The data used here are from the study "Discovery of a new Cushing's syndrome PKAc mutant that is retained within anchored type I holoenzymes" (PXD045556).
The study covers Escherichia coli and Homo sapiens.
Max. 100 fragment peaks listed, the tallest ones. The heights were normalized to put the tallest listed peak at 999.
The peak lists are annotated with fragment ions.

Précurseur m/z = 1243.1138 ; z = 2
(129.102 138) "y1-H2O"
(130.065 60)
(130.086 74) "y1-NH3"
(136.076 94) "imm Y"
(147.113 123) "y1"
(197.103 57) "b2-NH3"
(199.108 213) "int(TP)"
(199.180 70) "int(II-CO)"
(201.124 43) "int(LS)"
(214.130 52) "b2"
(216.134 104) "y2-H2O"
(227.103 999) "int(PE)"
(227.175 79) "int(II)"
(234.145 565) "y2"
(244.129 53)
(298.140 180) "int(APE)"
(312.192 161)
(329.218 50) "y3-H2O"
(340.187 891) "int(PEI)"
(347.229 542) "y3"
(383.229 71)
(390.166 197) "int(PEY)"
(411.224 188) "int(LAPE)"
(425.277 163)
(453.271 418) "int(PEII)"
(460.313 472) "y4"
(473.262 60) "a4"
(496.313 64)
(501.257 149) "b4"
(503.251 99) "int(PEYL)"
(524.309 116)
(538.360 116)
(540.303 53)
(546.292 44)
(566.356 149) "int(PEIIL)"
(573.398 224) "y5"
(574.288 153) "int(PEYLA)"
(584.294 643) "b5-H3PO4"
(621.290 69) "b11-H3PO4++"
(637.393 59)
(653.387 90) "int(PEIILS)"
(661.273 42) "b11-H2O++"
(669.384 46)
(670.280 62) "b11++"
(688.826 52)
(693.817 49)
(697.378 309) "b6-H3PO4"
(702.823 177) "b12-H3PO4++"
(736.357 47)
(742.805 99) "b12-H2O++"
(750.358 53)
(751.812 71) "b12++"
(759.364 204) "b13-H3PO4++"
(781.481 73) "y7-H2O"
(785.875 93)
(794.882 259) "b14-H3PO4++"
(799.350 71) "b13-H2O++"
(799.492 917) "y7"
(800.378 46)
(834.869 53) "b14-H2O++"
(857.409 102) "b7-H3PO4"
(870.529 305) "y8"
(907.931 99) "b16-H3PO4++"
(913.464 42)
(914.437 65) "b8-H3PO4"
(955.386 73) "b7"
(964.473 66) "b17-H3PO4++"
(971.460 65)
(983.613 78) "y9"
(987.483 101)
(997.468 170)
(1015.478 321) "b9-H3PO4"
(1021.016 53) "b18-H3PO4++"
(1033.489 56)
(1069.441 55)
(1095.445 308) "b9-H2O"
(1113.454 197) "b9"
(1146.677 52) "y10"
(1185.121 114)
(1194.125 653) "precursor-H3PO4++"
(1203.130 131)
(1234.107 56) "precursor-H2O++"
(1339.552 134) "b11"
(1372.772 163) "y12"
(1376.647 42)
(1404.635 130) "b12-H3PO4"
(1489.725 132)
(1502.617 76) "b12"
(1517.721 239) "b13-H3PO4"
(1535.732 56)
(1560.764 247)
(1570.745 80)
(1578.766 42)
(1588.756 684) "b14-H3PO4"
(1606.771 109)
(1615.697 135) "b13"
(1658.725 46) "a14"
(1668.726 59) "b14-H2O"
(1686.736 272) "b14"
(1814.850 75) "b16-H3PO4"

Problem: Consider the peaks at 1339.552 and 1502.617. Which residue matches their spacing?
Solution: The gap comes to 163.065. The residue that fits is tyrosine (Y), residue mass 163.063.

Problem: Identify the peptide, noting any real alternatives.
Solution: GRTWT(ph)LC(cam)GTPEYLAPEIILSK, probability 0.98

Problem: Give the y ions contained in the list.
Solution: y1, y2, y3, y4, y5, y7, y8, y9, y10 and y12.

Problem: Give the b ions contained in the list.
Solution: b2, b4, b7, b9, b11, b12, b13 and b14.

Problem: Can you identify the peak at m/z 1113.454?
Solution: The identity of the m/z 1113.454 peak is b9: the first 9 residues (GRTWTLCGT), charge 1+.